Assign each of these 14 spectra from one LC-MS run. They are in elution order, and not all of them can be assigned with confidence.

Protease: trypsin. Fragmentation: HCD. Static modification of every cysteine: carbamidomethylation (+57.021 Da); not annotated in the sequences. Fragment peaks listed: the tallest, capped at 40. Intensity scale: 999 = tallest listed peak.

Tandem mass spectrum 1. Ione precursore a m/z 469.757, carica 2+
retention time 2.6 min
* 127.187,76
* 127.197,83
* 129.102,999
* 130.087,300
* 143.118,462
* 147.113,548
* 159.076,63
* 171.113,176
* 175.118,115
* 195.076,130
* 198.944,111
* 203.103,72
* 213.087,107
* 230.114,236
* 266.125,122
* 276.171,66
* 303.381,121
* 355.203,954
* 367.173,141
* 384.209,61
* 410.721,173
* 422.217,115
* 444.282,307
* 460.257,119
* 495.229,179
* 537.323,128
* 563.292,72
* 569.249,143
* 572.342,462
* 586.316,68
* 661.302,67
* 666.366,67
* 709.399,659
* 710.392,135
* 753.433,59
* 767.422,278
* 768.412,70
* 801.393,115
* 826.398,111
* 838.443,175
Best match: TQHGAPSLK
Conf.: 0.75
Alternative assignments: another sequence or form (0.25)
Fragment matches: 147.113 y1, 444.282 y4, 572.342 y6, 709.399 y7, 355.203 y7(2+), 230.114 b2, 367.173 b3, 495.229 b5, 129.102 y1-18, 130.087 y1-17, 410.721 y8-17(2+), 213.087 b2-17, 661.302 b7-18, 266.125 internal QH

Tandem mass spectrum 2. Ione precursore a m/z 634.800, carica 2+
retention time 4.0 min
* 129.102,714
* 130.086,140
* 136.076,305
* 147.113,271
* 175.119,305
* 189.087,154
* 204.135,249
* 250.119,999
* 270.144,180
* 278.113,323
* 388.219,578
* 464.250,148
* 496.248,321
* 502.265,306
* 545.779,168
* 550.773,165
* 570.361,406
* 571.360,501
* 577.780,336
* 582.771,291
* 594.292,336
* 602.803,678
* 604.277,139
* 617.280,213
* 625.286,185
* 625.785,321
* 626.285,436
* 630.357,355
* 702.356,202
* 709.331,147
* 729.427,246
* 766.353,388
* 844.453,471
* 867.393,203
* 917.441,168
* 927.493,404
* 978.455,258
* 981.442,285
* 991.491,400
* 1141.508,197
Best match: STVNTGGSGSM(ox)VR
Conf.: 0.98
Molecular formula: C48H85N17O21S; Explained intensity: 27%; Cleavages seen: 6 of 12
Fragment matches: 175.119 y1, 709.331 y7, 766.353 y8, 867.393 y9, 981.442 y10, 189.087 b2, 702.356 y8-64, 917.441 y10-64, 582.771 y12-17(2+), 270.144 b3-18, 602.803 p-64(2+), 626.285 p-17(2+)

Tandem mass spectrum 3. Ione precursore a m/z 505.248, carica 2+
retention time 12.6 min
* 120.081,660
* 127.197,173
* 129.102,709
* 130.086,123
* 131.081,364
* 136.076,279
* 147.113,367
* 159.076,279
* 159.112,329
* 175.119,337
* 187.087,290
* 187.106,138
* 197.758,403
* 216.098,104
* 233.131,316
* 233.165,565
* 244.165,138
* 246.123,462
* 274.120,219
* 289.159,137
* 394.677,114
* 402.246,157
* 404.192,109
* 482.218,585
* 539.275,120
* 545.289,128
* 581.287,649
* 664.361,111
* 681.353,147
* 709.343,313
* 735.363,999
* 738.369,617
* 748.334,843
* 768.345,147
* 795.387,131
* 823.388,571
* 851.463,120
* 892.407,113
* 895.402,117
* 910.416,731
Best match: VSNQVCFR
Conf.: 0.98
Molecular formula: C42H68N14O13S; Explained intensity: 34%; Cleavages seen: 6 of 7
Fragment matches: 175.119 y1, 482.218 y3, 581.287 y4, 709.343 y5, 823.388 y6, 910.416 y7, 187.106 b2, 892.407 y7-18, 159.112 a2, 120.081 immonium F

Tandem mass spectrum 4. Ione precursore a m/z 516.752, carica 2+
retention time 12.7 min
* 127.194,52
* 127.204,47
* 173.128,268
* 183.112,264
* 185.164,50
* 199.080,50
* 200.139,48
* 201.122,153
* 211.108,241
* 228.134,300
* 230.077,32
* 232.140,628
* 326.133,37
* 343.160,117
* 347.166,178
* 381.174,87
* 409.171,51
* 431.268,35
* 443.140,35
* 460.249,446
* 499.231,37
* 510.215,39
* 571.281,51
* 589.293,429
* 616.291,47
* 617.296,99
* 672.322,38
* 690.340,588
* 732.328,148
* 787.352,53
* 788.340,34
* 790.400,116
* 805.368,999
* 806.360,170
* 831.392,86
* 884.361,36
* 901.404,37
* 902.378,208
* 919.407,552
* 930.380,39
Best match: LNDTELDGR
Conf.: 0.99
Molecular formula: C41H69N13O18; Explained intensity: 72%; Cleavages seen: 7 of 8
Fragment matches: 232.140 y2, 347.166 y3, 460.249 y4, 589.293 y5, 690.340 y6, 805.368 y7, 919.407 y8, 228.134 b2, 343.160 b3, 571.281 y5-18, 787.352 y7-18, 788.340 y7-17, 901.404 y8-18, 902.378 y8-17, 211.108 b2-17, 326.133 b3-17, 200.139 a2, 230.077 internal ND

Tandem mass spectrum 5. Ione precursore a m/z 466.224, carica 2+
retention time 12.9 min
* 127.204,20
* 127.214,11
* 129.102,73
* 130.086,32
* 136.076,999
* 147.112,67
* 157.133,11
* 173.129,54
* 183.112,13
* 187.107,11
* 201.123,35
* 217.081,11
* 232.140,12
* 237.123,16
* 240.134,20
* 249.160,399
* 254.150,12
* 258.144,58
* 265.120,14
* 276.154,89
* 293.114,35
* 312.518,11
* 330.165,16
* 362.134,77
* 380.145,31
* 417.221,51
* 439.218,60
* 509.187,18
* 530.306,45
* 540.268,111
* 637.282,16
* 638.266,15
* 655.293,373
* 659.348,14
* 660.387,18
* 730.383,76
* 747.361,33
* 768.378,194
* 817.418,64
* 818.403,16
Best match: YLDTYEK
Conf.: 0.99
Molecular formula: C43H62N8O15; Explained intensity: 84%; Cleavages seen: 6 of 6
Fragment matches: 147.112 y1, 276.154 y2, 439.218 y3, 540.268 y4, 655.293 y5, 768.378 y6, 129.102 y1-18, 130.086 y1-17, 258.144 y2-18, 637.282 y5-18, 638.266 y5-17, 249.160 a2, 217.081 internal DT, 237.123 internal TY-28, 265.120 internal TY, 293.114 internal YE, 330.165 internal LDT, 362.134 internal DTY-18, 380.145 internal DTY, 509.187 internal DTYE, 136.076 immonium Y
Probably co-isolated: LSAELANGR, 2+, precursor 465.75. Ions: 201.123 b2, 232.140 y2, 417.221 y4, 530.306 y5, 659.348 y6, 730.383 y7, 817.418 y8

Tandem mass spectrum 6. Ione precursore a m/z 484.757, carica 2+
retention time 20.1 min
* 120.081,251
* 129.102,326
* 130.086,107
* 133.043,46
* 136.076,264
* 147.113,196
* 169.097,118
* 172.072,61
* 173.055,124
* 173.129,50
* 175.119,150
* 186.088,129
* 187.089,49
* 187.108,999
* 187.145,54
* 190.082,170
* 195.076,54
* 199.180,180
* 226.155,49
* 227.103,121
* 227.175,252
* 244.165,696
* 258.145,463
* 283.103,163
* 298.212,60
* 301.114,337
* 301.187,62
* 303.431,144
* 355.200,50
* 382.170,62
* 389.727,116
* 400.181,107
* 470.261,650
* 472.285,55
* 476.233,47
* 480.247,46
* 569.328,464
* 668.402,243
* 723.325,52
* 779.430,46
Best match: DGQVDLPPK
Conf.: 0.45
Alternative assignments: DQGVDLPPK (0.15); another sequence or form (0.40)
Two adjacent residues could be the other way round.
Fragment matches (best match): 147.113 y1, 244.165 y2, 569.328 y5, 668.402 y6, 173.055 b2, 301.114 b3, 400.181 b4, 129.102 y1-18, 130.086 y1-17, 226.155 y2-18, 779.430 y7-17, 389.727 y7-18(2+), 283.103 b3-18, 382.170 b4-18

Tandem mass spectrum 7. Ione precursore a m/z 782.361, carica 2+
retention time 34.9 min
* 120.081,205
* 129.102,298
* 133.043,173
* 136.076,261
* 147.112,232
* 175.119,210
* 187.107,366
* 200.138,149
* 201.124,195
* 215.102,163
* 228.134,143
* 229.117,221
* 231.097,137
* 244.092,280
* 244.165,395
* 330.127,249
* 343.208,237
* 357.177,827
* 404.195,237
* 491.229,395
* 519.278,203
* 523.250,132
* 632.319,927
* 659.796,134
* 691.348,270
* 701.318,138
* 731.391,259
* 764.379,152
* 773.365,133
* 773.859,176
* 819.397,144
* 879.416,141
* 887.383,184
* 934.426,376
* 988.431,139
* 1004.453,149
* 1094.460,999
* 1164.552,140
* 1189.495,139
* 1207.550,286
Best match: LGGFSNTGEGGEDPAR
Conf.: 0.85
Alternative assignments: another sequence or form (0.15)
Molecular formula: C64H98N20O26; Explained intensity: 15%; Cleavages seen: 7 of 15
Fragment matches: 175.119 y1, 343.208 y3, 701.318 y7, 887.383 y9, 988.431 y10, 1189.495 y12, 228.134 b3, 200.138 a3, 120.081 immonium F

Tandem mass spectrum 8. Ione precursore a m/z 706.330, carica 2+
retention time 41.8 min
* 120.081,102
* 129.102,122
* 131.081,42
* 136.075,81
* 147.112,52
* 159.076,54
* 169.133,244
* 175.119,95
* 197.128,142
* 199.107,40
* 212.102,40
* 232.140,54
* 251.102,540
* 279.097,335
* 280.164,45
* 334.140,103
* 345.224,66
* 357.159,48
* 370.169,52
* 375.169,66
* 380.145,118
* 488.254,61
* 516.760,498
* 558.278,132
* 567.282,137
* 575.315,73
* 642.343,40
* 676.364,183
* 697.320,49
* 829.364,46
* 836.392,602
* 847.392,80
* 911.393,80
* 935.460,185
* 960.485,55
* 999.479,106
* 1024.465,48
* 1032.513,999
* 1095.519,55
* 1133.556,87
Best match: SAGTAIDM(ox)M(ox)DLVR
Conf.: 0.85
Alternative assignments: another sequence or form (0.15)
Molecular formula: C56H98N16O22S2; Explained intensity: 10%; Cleavages seen: 5 of 12
Fragment matches: 175.119 y1, 911.393 y7, 1024.465 y8, 1095.519 y9, 159.076 b2, 847.392 y7-64, 960.485 y8-64, 370.169 b5-18, 131.081 a2, 697.320 p-18(2+)

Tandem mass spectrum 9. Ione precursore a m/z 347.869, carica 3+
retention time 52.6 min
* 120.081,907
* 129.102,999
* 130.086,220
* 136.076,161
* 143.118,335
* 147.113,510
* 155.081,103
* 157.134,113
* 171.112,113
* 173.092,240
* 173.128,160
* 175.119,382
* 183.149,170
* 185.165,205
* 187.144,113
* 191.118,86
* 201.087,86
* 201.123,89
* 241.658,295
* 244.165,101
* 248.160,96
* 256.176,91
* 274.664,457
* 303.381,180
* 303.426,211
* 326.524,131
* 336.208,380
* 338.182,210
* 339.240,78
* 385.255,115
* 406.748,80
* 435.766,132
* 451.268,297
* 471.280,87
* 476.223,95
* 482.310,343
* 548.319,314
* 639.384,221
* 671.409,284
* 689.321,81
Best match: TATPPTTKPK
Conf.: 0.65
Alternative assignments: another sequence or form (0.35)
Fragment matches: 147.113 y1, 244.165 y2, 671.409 y6, 336.208 y6(2+), 173.092 b2, 129.102 y1-18, 130.086 y1-17, 155.081 b2-18

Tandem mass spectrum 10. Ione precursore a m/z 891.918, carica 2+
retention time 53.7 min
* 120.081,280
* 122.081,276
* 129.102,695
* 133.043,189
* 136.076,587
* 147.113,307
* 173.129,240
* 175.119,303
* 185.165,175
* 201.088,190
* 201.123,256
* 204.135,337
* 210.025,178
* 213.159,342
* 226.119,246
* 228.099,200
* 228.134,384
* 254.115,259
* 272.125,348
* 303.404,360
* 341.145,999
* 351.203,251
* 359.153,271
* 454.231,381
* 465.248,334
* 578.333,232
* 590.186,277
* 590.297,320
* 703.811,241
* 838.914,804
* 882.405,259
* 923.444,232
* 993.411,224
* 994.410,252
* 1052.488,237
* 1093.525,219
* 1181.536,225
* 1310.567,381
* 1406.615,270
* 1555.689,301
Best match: VQSCSQEDVEIFVDK
Conf.: 0.45
Alternative assignments: another sequence or form (0.55)
Fragment matches: 147.113 y1, 1093.525 y9, 1555.689 y13, 228.134 b2, 129.102 y1-18, 120.081 immonium F, 133.043 immonium C(cam)

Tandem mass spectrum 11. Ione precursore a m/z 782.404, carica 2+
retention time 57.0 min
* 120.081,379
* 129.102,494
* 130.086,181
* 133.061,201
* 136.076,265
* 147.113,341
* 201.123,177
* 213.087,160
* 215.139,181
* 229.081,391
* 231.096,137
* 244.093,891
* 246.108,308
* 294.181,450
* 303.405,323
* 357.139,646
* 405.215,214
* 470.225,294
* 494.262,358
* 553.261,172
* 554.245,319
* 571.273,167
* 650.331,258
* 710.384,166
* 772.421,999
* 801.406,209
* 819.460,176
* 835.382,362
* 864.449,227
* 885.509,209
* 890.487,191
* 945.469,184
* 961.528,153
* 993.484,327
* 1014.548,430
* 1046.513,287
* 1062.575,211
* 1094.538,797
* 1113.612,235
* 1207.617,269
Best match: GSPLM(ox)TAAGQVTSSLK
Conf.: 0.90
Molecular formula: C65H114N18O24S; Explained intensity: 15%; Cleavages seen: 6 of 15
Fragment matches: 147.113 y1, 819.460 y8, 890.487 y9, 961.528 y10, 1062.575 y11, 710.384 y14(2+), 129.102 y1-18, 130.086 y1-17

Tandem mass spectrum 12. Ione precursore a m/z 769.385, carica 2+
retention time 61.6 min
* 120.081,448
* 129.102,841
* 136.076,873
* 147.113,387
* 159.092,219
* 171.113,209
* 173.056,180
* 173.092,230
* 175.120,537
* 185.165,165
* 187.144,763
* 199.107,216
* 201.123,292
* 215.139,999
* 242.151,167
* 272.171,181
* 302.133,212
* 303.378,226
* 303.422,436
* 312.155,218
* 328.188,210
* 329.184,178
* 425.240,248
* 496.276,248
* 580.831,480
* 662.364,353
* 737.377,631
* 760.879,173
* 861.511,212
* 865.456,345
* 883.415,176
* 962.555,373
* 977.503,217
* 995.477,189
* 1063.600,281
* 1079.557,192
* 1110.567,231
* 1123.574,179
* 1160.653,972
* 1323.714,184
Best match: TAELKEIEGFDASK
Conf.: 0.65
Alternative assignments: another sequence or form (0.35)
Fragment matches: 147.113 y1, 995.477 y9, 1123.574 y10, 173.092 b2, 302.133 b3, 129.102 y1-18, 760.879 p-17(2+), 120.081 immonium F

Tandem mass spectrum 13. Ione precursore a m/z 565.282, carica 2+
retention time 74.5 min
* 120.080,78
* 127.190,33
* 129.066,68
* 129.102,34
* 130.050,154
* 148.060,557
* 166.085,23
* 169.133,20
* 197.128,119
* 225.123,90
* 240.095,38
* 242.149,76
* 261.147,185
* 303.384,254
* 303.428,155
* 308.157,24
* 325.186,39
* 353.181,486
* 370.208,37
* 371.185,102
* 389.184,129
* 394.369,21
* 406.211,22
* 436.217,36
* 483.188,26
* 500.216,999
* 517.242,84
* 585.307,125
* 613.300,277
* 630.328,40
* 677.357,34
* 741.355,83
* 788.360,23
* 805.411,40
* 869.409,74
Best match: (pyro)-QLQM(ox)LQQLE
Conf.: 0.95
Molecular formula: C48H80N12O17S; Explained intensity: 79%; Cleavages seen: 7 of 8
Fragment matches: 148.060 y1, 261.147 y2, 225.123 b2, 353.181 b3, 500.216 b4, 613.300 b5, 741.355 b6, 869.409 b7, 130.050 y1-18, 436.217 b4-64, 483.188 b4-17, 677.357 b6-64, 197.128 a2, 325.186 a3, 585.307 a5, 242.149 internal LQ, 370.208 internal LQQ, 389.184 internal LQM(ox), 517.242 internal QM(ox)LQ

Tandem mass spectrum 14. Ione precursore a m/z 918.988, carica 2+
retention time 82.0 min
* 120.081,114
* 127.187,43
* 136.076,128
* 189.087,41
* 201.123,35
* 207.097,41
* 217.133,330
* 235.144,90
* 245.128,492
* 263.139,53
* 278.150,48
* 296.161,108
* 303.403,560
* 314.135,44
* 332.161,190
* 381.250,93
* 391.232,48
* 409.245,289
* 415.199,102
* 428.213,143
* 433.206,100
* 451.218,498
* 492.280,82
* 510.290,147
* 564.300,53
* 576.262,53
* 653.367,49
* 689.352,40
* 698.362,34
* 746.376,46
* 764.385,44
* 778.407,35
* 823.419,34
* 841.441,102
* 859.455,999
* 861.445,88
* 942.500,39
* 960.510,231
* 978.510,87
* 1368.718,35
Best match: YVTETLGLTPPTLPFST
Conf.: 0.90
Molecular formula: C86H133N17O27; Explained intensity: 69%; Cleavages seen: 7 of 16
Fragment matches: 207.097 y2, 451.218 y4, 564.300 y5, 859.455 y8, 960.510 y9, 263.139 b2, 764.385 b7, 978.510 b9, 189.087 y2-18, 433.206 y4-18, 841.441 y8-18, 942.500 y9-18, 245.128 b2-18, 576.262 b5-18, 689.352 b6-18, 746.376 b7-18, 1368.718 b13-18, 235.144 a2, 201.123 internal VT, 278.150 internal TPP-18, 296.161 internal TPP, 332.161 internal PFS, 409.245 internal LTPP, 653.367 internal PPTLPF, 120.081 immonium F, 136.076 immonium Y